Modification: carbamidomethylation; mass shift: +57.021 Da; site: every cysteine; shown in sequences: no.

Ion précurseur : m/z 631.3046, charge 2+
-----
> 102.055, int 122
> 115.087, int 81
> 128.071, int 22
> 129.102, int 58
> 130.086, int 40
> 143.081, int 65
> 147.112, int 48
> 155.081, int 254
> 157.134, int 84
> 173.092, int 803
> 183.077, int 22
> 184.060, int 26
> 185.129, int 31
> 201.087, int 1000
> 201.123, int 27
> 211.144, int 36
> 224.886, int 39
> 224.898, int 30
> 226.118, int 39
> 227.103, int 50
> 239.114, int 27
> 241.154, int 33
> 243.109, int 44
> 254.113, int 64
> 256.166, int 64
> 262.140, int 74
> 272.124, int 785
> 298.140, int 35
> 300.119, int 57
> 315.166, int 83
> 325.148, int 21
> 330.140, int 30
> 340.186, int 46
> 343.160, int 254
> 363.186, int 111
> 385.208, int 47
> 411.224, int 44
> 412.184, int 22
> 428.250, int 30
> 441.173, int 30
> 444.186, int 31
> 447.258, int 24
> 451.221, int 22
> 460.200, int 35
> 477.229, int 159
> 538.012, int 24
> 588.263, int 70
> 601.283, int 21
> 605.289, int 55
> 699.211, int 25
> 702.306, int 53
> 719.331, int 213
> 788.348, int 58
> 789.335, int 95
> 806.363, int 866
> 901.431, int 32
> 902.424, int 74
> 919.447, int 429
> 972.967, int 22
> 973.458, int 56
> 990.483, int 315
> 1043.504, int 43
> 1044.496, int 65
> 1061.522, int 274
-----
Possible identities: {"AEAALSNQNTDK": "near certain"}
Mods: none
Molecular formula: C50H84N16O22
Mass error: +0.0 ppm
Share of listed intensity explained: 88%
Cleavages seen: 10 of 11
Neutral mass: 1260.595 Da
Order not shown by the fragments: A1-E2
Peak labels:
-----
> 102.055, int 122 <immonium E>
> 115.087, int 81 <internal AA-CO>
> 128.071, int 22 <unassigned>
> 129.102, int 58 <y1-H2O+>
> 130.086, int 40 <y1-NH3+>
> 143.081, int 65 <internal AA>
> 147.112, int 48 <y1+>
> 155.081, int 254 <unassigned>
> 157.134, int 84 <internal AL-CO>
> 173.092, int 803 <a2+>
> 183.077, int 22 <b2-H2O+>
> 184.060, int 26 <unassigned>
> 185.129, int 31 <internal AL>
> 201.087, int 1000 <b2+>
> 201.123, int 27 <internal LS>
> 211.144, int 36 <unassigned>
> 224.886, int 39 <unassigned>
> 224.898, int 30 <unassigned>
> 226.118, int 39 <unassigned>
> 227.103, int 50 <unassigned>
> 239.114, int 27 <unassigned>
> 241.154, int 33 <unassigned>
> 243.109, int 44 <internal NQ>
> 254.113, int 64 <b3-H2O+>
> 256.166, int 64 <internal AAL>
> 262.140, int 74 <y2+>
> 272.124, int 785 <b3+>
> 298.140, int 35 <unassigned>
> 300.119, int 57 <unassigned>
> 315.166, int 83 <a4+>
> 325.148, int 21 <b4-H2O+>
> 330.140, int 30 <internal SNQ>
> 340.186, int 46 <unassigned>
> 343.160, int 254 <b4+>
> 363.186, int 111 <y3+>
> 385.208, int 47 <internal EAAL>
> 411.224, int 44 <unassigned>
> 412.184, int 22 <unassigned>
> 428.250, int 30 <unassigned>
> 441.173, int 30 <unassigned>
> 444.186, int 31 <internal SNQN>
> 447.258, int 24 <unassigned>
> 451.221, int 22 <y8-H2O++>
> 460.200, int 35 <y4-NH3+>
> 477.229, int 159 <y4+>
> 538.012, int 24 <unassigned>
> 588.263, int 70 <y5-NH3+>
> 601.283, int 21 <unassigned>
> 605.289, int 55 <y5+>
> 699.211, int 25 <unassigned>
> 702.306, int 53 <y6-NH3+>
> 719.331, int 213 <y6+>
> 788.348, int 58 <y7-H2O+>
> 789.335, int 95 <y7-NH3+>
> 806.363, int 866 <y7+>
> 901.431, int 32 <y8-H2O+>
> 902.424, int 74 <y8-NH3+>
> 919.447, int 429 <y8+>
> 972.967, int 22 <unassigned>
> 973.458, int 56 <y9-NH3+>
> 990.483, int 315 <y9+>
> 1043.504, int 43 <y10-H2O+>
> 1044.496, int 65 <y10-NH3+>
> 1061.522, int 274 <y10+>
-----

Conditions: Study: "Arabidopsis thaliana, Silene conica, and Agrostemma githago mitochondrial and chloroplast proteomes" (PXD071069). Sample conditions: organism: Arabidopsis thaliana; strain: Col-0; material: purified chloroplasts from rosette leaves; time: about 9 weeks after sowing; medium: potting mix, short day (10 h light); extract: PreOmics iST lysis, S-trap tryptic digest. The digest was prepared with trypsin. The instrument was Q Exactive HF, and the fragmentation method was HCD.